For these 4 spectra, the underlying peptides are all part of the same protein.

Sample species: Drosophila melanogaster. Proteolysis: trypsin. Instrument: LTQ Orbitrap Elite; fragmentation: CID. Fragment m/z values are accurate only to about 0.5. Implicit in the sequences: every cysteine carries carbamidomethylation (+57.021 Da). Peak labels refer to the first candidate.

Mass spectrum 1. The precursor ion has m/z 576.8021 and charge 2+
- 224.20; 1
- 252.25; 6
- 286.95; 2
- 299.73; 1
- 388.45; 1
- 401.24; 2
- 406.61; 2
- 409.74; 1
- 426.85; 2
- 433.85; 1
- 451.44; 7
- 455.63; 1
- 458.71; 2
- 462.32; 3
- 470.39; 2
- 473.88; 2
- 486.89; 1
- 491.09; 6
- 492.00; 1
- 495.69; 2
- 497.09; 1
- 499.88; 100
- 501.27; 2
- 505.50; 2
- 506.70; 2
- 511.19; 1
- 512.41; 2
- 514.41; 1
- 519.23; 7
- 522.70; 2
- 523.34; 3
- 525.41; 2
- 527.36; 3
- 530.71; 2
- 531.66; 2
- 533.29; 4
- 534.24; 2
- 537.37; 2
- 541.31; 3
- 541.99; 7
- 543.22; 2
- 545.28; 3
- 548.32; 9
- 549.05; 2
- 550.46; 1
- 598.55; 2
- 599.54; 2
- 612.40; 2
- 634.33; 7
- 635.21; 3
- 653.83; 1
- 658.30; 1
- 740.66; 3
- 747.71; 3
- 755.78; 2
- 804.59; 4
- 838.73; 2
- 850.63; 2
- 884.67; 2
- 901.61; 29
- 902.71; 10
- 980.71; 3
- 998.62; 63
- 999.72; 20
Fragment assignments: 462.32 -> y4, 533.29 -> y5 +A, 634.33 -> y6 +T, 804.59 -> y8 +GL, 901.61 -> y9 +P, 451.44 -> y9++, 998.62 -> y10 +P, 499.88 -> y10++, 548.32 -> y11++ +P, 252.25 -> b3 +GPP, 519.23 -> b6 +PGL, 980.71 -> y10-H2O, 501.27 -> b6-H2O, 635.21 -> y6 iso1, 902.71 -> y9 iso1, 999.72 -> y10 iso1
First choice: GPPPGLTANSNK
Posterior probability: 0.99

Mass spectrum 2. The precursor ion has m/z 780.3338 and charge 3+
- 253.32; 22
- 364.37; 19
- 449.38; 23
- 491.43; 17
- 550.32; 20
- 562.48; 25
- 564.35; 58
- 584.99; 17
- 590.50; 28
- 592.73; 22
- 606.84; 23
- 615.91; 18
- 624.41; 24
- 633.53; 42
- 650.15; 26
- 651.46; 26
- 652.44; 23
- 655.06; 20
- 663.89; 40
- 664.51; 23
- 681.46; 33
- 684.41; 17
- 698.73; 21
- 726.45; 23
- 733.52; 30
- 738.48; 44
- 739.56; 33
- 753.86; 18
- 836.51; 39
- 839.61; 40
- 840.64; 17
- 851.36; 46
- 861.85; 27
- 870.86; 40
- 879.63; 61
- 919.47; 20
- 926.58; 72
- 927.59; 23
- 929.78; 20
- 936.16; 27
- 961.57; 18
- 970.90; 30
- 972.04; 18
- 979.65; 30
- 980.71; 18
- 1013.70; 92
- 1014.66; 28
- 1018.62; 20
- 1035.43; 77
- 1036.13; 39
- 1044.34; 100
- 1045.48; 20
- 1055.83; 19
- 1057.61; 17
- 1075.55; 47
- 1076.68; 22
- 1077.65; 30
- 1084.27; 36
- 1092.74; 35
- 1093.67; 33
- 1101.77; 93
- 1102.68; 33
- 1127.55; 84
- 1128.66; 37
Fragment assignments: 564.35 -> y6, 651.46 -> y7 +S, 738.48 -> y8 +S, 839.61 -> y9 +T, 926.58 -> y10 +S, 1013.70 -> y11 +S, 1127.55 -> y12 +N, 851.36 -> y17++, 879.63 -> y18++ +G, 936.16 -> y19++ +L, 979.65 -> y20++ +S, 1044.34 -> y21++ +E, 1101.77 -> y22++ +D, 253.32 -> b2 +HD, 726.45 -> b7, 1075.55 -> b10 +YAD, 606.84 -> b11++ +H, 663.89 -> b12++ +N, 1057.61 -> b10-H2O, 655.06 -> b12-H2O++, 840.64 -> y9 iso1, 927.59 -> y10 iso1, 1014.66 -> y11 iso1, 1076.68 -> b10 iso1, 1128.66 -> y12 iso1
First choice: HDESLGSYADHNSSTSSGGFAGR
Posterior probability: 0.99

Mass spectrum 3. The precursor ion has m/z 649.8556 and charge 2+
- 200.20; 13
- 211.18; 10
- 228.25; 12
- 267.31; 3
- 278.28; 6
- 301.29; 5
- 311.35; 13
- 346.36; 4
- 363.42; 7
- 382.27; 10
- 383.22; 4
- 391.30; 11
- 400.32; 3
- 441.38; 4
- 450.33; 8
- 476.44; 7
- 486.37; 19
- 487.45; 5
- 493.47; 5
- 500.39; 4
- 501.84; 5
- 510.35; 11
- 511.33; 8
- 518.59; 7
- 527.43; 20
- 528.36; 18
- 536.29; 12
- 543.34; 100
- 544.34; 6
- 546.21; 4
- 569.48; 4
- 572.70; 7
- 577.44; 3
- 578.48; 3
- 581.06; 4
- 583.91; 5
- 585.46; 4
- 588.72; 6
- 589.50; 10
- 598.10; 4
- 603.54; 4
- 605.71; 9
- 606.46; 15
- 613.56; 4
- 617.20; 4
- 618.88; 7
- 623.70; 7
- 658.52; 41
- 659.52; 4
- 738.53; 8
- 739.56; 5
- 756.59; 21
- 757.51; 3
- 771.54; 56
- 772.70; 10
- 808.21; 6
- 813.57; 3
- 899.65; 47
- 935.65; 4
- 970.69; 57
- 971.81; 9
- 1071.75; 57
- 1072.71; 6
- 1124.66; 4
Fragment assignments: 486.37 -> y4, 543.34 -> y5 +G, 658.52 -> y6 +D, 771.54 -> y7 +I, 899.65 -> y8 +Q, 450.33 -> y8++, 970.69 -> y9 +A, 1071.75 -> y10 +T, 536.29 -> y10++, 228.25 -> b2 +NL, 400.32 -> b4 +TA, 528.36 -> b5 +Q, 756.59 -> b7 +ID, 813.57 -> b8 +G, 1124.66 -> b11 +PTL, 527.43 -> y10-H2O++, 211.18 -> b2-NH3, 311.35 -> b3-H2O, 382.27 -> b4-H2O, 510.35 -> b5-H2O, 738.53 -> b7-H2O, 200.20 -> a2, 301.29 -> a3, 500.39 -> a5, 487.45 -> y4 iso1, 544.34 -> y5 iso1, 659.52 -> y6 iso1, 757.51 -> b7 iso1, 772.70 -> y7 iso1, 971.81 -> y9 iso1, 1072.71 -> y10 iso1
First choice: NLTAQIDGPTLR
Posterior probability: 0.99

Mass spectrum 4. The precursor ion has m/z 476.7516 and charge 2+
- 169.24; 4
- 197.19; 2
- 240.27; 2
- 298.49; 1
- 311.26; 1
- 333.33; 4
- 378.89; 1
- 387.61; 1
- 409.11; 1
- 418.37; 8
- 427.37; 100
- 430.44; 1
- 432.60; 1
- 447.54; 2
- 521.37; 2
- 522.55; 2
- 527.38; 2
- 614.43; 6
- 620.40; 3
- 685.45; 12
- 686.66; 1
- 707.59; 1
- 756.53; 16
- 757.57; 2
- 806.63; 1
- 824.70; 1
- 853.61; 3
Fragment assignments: 333.33 -> y2 +WK, 527.38 -> y4 +GH, 614.43 -> y5 +S, 685.45 -> y6 +A, 756.53 -> y7 +A, 853.61 -> y8 +P, 427.37 -> y8++, 197.19 -> b2 +VP, 620.40 -> b7, 418.37 -> y8-H2O++, 169.24 -> a2, 240.27 -> a3, 757.57 -> y7 iso1
First choice: VPAASGHWK
Posterior probability: 0.99

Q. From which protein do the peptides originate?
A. Protein Gawky (gw, Q8SY33).

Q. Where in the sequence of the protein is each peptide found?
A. VPAASGHWK (344-352), HDESLGSYADHNSSTSSGGFAGR (599-621), GPPPGLTANSNK (1062-1073), NLTAQIDGPTLR (1123-1134).

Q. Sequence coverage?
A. 56 of 1384 amino acid residues (4%).